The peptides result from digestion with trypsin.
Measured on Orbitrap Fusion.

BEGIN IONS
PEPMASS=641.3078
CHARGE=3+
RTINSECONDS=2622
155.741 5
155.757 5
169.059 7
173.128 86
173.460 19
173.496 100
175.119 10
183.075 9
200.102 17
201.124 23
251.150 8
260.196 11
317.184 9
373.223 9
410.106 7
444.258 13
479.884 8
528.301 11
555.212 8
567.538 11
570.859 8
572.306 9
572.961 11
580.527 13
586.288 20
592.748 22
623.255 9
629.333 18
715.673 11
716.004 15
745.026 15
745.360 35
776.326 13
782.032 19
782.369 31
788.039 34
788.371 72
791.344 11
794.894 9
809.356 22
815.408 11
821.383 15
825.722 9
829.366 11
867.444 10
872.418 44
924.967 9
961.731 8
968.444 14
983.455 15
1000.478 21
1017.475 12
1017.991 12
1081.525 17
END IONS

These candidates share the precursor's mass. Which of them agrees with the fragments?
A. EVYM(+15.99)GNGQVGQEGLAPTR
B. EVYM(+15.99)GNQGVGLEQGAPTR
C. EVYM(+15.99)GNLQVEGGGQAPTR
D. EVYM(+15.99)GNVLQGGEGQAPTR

D, namely EVYM(+15.99)GNVLQGGEGQAPTR. Matching b and y ions: 3 for A, 4 for B, 6 for C and 9 for D.

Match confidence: 99%
Peaks accounted for:
y1 175.119
a2 201.124
y3 373.223
y4 444.258
y5 572.306
y6 629.333
b7-18 791.344
b7 809.356
y8 815.408
y9 872.418
y10-17 983.455
y10 1000.478